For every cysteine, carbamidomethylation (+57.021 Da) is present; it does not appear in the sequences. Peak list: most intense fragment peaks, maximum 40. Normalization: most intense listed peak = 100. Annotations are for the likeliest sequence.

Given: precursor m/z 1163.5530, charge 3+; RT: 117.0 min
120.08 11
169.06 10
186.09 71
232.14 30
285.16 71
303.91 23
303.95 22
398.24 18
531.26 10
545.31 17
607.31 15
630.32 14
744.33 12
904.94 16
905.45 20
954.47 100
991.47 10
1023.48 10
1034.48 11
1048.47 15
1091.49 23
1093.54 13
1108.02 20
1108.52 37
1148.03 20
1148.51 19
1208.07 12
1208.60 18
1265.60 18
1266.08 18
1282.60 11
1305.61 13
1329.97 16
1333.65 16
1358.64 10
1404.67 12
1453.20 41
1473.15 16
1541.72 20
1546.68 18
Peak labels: y2 +GR = 232.14, y6 = 744.33, y8 +PI = 954.47, y16++ = 904.94, y19++ +SGD = 1034.48, y20++ +F = 1108.02, y22++ +SI = 1208.07, y23++ +D = 1265.60, y24++ +W = 1358.64, b2 +GQ = 186.09, b3 +V = 285.16, b4 +L = 398.24, b5 +F = 545.31, b2-NH3 = 169.06, b12-NH3 = 1404.67, imm F = 120.08, y16++ iso1 = 905.45, y20++ iso1 = 1108.52
Proposed sequence: GQVLFNNWDSIFSGDGGQFNTHIPIYSFDGR - fairly high
Elemental formula: C159H222N42O48
Precursor error: +4.3 ppm
Intensity explained: 56%
Bond coverage: 13 of 30
Protein: Collagen alpha-1(XV) chain (Col15a1, O35206)
Taxon: Mus musculus

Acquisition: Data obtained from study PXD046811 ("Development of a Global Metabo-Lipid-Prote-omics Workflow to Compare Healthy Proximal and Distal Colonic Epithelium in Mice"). Sampled organism(s): Mus musculus. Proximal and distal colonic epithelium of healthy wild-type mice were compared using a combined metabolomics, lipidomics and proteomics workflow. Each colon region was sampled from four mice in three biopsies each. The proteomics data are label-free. Recorded for this sample: genotype: wild type; health: healthy. The proteins were cleaved with trypsin. Instrument = Q Exactive HF-X; fragmentation = HCD.